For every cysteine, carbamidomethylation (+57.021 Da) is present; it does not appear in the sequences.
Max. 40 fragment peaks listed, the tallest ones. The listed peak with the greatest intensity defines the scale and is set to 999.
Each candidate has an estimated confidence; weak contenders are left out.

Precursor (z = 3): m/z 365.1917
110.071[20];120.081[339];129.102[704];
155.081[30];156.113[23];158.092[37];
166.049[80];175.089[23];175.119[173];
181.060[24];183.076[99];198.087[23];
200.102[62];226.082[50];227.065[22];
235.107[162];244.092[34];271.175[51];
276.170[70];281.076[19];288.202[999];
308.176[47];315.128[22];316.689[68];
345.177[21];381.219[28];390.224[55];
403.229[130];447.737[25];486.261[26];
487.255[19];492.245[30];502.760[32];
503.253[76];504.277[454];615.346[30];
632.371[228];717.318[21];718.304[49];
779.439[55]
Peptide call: QADFFQIPK [90%]
Mods: none
Formula: C52H76N12O14
Calculated monoisotopic mass: 1092.5604 Da
Precursor mass error: -6.5 ppm
Matched intensity: 39%
Bonds covered: 3 of 8
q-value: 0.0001
Protein match: Protein HEATR9 (Heatr9, Q5QNV8)
Taxon: Mus musculus
Peak identities:
imm F 120.081
y1-H2O 129.102
b2-NH3 183.076
b2 200.102
y5-NH3++ 308.176
b3 315.128
y5++ 316.689
y6++ 390.224
y7++ 447.737
y5-NH3 615.346
y5 632.371
y6 779.439

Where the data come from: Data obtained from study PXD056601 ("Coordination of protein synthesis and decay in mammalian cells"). Sample from Mus musculus. The peptides come from proteins digested with trypsin. For these measurements the instrument was Orbitrap Exploris 480 and fragmentation was done by HCD.